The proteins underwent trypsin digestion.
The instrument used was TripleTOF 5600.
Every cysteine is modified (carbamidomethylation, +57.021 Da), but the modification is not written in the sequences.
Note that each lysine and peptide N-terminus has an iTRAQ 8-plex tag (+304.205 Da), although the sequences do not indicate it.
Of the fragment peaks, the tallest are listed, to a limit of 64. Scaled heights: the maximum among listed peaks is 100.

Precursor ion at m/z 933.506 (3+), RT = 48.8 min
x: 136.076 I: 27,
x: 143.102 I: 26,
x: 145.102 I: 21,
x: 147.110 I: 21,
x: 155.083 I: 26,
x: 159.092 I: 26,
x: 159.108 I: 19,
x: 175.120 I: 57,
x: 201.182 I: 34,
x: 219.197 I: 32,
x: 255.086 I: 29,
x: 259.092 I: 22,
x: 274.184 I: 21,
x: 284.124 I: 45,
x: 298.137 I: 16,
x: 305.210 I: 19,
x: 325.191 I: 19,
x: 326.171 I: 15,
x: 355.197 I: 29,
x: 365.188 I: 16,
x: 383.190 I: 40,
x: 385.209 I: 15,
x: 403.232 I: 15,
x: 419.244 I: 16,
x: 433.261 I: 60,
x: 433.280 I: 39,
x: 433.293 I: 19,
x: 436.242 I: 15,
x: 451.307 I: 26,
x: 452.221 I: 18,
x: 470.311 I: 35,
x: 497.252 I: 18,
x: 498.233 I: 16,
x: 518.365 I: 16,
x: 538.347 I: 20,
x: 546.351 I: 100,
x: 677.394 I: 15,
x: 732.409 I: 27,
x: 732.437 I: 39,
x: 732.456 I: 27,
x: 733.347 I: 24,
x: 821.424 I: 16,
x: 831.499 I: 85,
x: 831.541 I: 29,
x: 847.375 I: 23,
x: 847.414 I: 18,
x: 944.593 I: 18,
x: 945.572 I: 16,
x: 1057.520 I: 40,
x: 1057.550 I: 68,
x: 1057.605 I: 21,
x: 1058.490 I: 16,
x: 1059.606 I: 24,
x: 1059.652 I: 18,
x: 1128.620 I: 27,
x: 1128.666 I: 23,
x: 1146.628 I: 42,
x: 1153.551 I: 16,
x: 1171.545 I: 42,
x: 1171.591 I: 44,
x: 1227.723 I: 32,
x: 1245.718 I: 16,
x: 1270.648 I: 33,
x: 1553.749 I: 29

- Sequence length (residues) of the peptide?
  It has 22 residues.

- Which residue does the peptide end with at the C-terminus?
  That is arginine (R).

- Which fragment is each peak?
    155.083 internal-PG
  159.092 immonium W
  175.120 y(1)
  259.092 internal-EE
  274.184 y(2)
  284.124 internal-PGE
  305.210 tag ion
  383.190 internal-VPGE
  403.232 y(3)
  518.365 a(2)
  546.351 b(2)
  732.437 b(3)
  733.347 y(6)
  831.499 b(4)
  847.375 y(7)
  944.593 b(5)
  1057.520 y(9)
  1059.606 b(6)
  1128.620 b(7)-H2O
  1146.628 b(7)
  1153.551 y(10)-H2O
  1171.591 y(10)
  1227.723 b(8)-H2O
  1245.718 b(8)
  1270.648 y(11)
  1553.749 y(14)

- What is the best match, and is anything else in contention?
  QLWVLDSVPGEVNPLNSNEEVR, probability 99%